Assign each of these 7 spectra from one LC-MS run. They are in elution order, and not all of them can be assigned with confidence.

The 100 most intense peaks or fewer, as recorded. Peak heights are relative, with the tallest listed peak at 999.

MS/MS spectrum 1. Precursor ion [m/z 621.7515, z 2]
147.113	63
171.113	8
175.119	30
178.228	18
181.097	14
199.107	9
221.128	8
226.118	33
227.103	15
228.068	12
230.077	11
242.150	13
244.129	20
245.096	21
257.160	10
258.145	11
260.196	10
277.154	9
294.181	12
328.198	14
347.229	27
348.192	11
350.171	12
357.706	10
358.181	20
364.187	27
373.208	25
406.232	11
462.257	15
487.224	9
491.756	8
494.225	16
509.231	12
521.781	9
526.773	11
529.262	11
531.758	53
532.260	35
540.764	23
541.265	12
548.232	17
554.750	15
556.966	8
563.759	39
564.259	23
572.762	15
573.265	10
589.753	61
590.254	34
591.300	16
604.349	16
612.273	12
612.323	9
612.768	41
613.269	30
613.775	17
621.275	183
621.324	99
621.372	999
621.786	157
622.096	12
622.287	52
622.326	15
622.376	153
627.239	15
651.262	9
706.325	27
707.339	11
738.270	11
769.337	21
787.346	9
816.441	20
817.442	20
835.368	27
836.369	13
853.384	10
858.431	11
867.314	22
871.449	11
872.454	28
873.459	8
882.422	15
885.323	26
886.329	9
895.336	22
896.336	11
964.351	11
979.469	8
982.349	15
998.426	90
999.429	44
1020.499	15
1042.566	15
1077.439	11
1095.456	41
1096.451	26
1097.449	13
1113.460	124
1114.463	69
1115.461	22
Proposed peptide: M(+15.99)PIEESS(+79.97)PEK, probability 80%; M(+15.99)PIEES(+79.97)SPEK, probability 20%
Same sequence; the site is what is uncertain.
From protein: Nuclear receptor corepressor 1 (Ncor1, Q60974) | Position in protein: 1201-1210 | Measured neutral mass: 1241.488 Da
Peak annotations under the best match:
y1	147.113
b2-CH4SO	181.097
b2	245.096
y2-H2O	258.145
b3-CH4SO	294.181
b3	358.181
y3	373.208
b4	487.224
y5-H3PO4	529.262
y9 2+	548.232
precursor-H3PO4 2+	572.762
precursor-H3PO4 2+ iso1	573.265
precursor-CH4SO 2+	589.753
precursor-CH4SO 2+ iso1	590.254
y5	627.239
y6-H2O	738.270
y7-H3PO4	787.346
y7-H2O	867.314
y7	885.323
y7 iso1	886.329
y8	998.426
y8 iso1	999.429
y9-H2O	1077.439
y9	1095.456
y9 iso1	1096.451
y9 iso2	1097.449

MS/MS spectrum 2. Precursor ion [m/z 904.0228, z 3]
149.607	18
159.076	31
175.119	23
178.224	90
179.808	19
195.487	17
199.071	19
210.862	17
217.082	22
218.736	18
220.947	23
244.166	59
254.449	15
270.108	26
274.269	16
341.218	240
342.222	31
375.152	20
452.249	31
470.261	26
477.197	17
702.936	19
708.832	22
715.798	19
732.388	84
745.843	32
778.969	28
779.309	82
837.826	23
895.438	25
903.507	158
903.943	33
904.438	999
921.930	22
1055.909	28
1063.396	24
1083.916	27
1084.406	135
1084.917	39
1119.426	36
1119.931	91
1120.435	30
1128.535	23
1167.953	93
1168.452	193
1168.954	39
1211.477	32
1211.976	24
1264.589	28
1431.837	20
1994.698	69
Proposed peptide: ASESPAGGGSSEC(+45.99)RDGEEEENDEPPK as its M+1 isotope, probability 90%
From protein: Nuclear pore complex protein Nup50 (Nup50, Q9JIH2) | Position in protein: 319-344 | Measured neutral mass: 2709.047 Da (M+1 peak)
Peak annotations:
b2	159.076
y2	244.166
b3-H2O	270.108
y3	341.218
y3 iso1	342.222
b4	375.152
y4-H2O	452.249
y4	470.261
y14-H2O 2+	837.826
y20 2+	1083.916
y21 2+	1119.426
y21 2+ iso1	1119.931
y21 2+ iso2	1120.435
y22 2+	1167.953
y22 2+ iso1	1168.452
y22 2+ iso2	1168.954
y23 2+	1211.477
y23 2+ iso1	1211.976

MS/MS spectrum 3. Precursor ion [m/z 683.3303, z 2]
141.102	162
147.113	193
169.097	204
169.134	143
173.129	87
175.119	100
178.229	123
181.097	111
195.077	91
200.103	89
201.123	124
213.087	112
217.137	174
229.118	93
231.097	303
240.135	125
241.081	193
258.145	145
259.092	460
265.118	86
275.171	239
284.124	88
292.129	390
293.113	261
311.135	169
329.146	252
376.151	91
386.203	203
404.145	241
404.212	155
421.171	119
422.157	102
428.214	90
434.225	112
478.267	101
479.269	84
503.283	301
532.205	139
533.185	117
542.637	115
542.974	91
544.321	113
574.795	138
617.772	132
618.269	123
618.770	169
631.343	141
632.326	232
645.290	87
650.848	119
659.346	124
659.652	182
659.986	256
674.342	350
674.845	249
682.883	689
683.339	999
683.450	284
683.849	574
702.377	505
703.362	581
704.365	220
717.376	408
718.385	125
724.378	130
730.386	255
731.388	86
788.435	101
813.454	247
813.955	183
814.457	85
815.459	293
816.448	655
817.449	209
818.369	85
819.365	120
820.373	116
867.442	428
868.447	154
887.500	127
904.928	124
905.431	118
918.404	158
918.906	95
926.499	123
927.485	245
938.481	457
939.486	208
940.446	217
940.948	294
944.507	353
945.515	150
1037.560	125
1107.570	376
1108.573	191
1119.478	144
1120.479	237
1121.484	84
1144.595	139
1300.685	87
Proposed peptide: EEYQLAQ(+0.98)VEQK, probability 95%
From protein: Nucleolar RNA helicase 2 (Ddx21, Q9JIK5) | Position in protein: 617-627 | Measured neutral mass: 1364.646 Da
Peak annotations:
y1	147.113
a2	231.097
b2-H2O	241.081
y2-NH3	258.145
b2	259.092
y2	275.171
y3-H2O	386.203
b3-H2O	404.145
y3	404.212
int. EYQ	421.171
b3	422.157
y4	503.283
b4-H2O	532.205
b4-NH3	533.185
y5	632.326
b5-H2O	645.290
y6	703.362
y6 iso1	704.365
y7	816.448
y7 iso1	817.449
y8-H2O	926.499
y8-NH3	927.485
y8	944.507
y8 iso1	945.515
y9	1107.570
y9 iso1	1108.573

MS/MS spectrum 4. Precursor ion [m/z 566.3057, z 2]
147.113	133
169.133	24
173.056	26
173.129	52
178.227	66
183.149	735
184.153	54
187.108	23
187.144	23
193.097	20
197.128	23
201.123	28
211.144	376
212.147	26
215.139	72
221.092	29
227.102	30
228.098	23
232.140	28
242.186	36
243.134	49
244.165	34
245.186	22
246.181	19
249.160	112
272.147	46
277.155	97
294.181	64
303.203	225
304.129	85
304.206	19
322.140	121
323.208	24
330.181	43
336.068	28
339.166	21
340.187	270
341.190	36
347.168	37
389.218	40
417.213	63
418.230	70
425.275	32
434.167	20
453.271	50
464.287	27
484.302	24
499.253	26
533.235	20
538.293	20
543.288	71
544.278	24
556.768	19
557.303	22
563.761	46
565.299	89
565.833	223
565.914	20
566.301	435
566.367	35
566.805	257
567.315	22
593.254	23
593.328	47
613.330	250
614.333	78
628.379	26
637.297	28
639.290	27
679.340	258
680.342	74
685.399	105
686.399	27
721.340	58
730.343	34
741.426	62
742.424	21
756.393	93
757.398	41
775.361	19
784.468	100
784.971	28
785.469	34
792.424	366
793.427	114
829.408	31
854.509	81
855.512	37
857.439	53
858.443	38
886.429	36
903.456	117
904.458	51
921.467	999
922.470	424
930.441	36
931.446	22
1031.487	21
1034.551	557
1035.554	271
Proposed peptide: PLEINFDGVK, probability 99%
From protein: Kinesin-like protein KIF20B (Kif20b, Q80WE4) | Position in protein: 25-34 | Measured neutral mass: 1130.597 Da
Peak annotations:
y1	147.113
int. DG	173.056
a2	183.149
a2 iso1	184.153
b2	211.144
b2 iso1	212.147
int. LE-CO	215.139
int. LE	243.134
y2	246.181
y3	303.203
y3 iso1	304.206
b3	340.187
b3 iso1	341.190
y4	418.230
a4	425.275
int. NFDG	434.167
b4	453.271
precursor-H2O 2+	557.303
precursor 2+	566.301
precursor 2+ iso1	566.805
y6	679.340
y6 iso1	680.342
y7	792.424
y7 iso1	793.427
b7	829.408
b8	886.429
y8-H2O	903.456
y8-H2O iso1	904.458
y8	921.467
y8 iso1	922.470
y9	1034.551
y9 iso1	1035.554

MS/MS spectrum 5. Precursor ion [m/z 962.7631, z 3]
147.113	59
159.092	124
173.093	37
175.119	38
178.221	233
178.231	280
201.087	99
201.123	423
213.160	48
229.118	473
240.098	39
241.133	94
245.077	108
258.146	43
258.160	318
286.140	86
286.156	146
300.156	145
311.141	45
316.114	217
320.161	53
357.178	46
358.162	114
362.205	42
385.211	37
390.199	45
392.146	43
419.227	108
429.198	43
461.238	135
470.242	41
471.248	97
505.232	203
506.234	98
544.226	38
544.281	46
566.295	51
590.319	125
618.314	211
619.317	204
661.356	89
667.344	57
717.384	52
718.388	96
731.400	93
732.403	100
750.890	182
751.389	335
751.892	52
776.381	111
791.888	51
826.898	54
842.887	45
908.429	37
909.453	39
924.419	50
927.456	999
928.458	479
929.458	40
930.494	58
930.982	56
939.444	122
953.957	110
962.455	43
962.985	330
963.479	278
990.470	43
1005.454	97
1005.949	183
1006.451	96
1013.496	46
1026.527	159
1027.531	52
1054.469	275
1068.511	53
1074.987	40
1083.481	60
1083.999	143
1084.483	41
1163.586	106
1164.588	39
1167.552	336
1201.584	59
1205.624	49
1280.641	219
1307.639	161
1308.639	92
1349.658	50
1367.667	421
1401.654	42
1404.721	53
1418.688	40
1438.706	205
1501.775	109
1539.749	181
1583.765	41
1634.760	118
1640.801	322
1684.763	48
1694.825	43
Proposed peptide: VEAEDLGIYYC(+45.99)FQGSHVPYTFGGGTK as its M+2 isotope, probability 90%
Measured neutral mass: 2885.267 Da (M+2 peak)
Peak annotations:
y1	147.113
y4-NH3 2+	173.093
a2	201.123
b2	229.118
int. DLG	286.140
b3	300.156
int. AED	316.114
int. EDL	358.162
y4	362.205
y5	419.227
b4	429.198
int. VPYT	461.238
b5	544.226
y6	566.295
y7	667.344
y15 2+	791.888
y9-H2O	909.453
y9	927.456
y9 iso1	928.458
y9 iso2	929.458
y10	1026.527
y10 iso1	1027.531
y11	1163.586
y11 iso1	1164.588
y13	1307.639
y13 iso1	1308.639

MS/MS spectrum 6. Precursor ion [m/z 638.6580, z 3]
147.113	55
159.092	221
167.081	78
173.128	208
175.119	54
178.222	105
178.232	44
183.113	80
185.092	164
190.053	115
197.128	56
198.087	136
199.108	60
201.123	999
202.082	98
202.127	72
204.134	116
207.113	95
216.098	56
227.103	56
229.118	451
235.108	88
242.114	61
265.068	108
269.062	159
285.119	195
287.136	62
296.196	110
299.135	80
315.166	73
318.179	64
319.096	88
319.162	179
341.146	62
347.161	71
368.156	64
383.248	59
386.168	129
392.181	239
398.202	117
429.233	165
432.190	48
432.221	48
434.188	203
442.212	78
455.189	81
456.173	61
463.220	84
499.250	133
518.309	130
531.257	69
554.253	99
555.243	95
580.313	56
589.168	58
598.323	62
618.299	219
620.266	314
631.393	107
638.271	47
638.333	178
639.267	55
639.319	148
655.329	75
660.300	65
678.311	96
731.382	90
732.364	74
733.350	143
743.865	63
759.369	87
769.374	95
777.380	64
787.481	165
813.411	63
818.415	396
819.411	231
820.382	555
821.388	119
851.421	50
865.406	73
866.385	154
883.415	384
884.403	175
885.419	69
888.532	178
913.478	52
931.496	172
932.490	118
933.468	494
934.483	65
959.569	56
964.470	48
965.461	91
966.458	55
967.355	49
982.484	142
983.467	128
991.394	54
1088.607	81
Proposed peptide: VTIDPENN(+0.98)VISIWNNGK, probability 60%; VTIDPENNVISIWNNGK as its M+1 isotope, probability 10%; VTIDPEN(+0.98)NVISIWNNGK, probability 5%; none of these, probability 25%
Measured neutral mass: 1912.952 Da
Peak annotations under the best match:
y1	147.113
imm. W	159.092
a2	173.128
b2-H2O	183.113
b2	201.123
b2 iso1	202.127
y2	204.134
b3-H2O	296.196
y3	318.179
int. PEN	341.146
b4	429.233
y4	432.221
int. DPEN	456.173
int. PENN(+0.98)V	555.243
y5	618.299
b6	655.329
y6	731.382
b7	769.374
y7	818.415
y7 iso1	819.411
b8-H2O	866.385
b8	884.403
y8-H2O	913.478
y8	931.496
b9-H2O	965.461
b9-H2O iso1	966.458
b9	983.467

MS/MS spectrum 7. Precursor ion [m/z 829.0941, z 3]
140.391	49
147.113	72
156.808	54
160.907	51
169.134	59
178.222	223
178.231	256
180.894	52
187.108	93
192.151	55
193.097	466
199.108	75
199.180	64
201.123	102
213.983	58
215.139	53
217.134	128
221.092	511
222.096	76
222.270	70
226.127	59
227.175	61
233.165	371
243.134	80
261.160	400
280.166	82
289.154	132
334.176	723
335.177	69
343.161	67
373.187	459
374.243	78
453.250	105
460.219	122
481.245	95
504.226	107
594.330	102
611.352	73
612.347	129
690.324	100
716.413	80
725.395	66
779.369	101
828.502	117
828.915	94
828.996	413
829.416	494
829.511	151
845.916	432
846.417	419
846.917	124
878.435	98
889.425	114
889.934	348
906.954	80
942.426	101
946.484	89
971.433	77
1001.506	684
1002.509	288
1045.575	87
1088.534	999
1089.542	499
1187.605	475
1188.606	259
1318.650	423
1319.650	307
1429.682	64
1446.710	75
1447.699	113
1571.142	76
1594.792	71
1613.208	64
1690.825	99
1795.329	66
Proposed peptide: GYLFLLSPFQMVSPYEHQTVK as its M+1 isotope, probability 99%
From protein: Protein TASOR (Tasor, Q69ZR9) | Position in protein: 461-481 | Measured neutral mass: 2484.260 Da (M+1 peak)
Peak annotations:
y1	147.113
int. VS	187.108
a2	193.097
int. LL-CO	199.180
int. LS	201.123
b2	221.092
b2 iso1	222.096
int. LL	227.175
int. LF-CO	233.165
int. LF	261.160
b3	334.176
b3 iso1	335.177
int. PFQ	373.187
int. LFL	374.243
a4	453.250
int. SPFQ	460.219
b4	481.245
int. PFQM	504.226
b5	594.330
y5	612.347
int. PFQMVS	690.324
y14 2+	845.916
y14 2+ iso1	846.417
y14 2+ iso2	846.917
y15 2+	889.425
y15 2+ iso1	889.934
y8	1001.506
y8 iso1	1002.509
y9	1088.534
y9 iso1	1089.542
y10	1187.605
y10 iso1	1188.606
y11	1318.650
y11 iso1	1319.650
y12-NH3	1429.682
y12	1446.710
y14	1690.825

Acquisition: Species sampled: Mus musculus. Recorded for this sample: strain: TSGFP trophoblast stem cell line; material: trophoblast stem cells; genotype: Tbl1x-3xFlag overexpression; treatment: PD0325901; dose: 3 µM; extract: anti-FLAG co-immunoprecipitation of nuclear extract, on-bead digest; method: Orbitrap Fusion Lumos. Digestion: trypsin. Acquired with HCD fragmentation.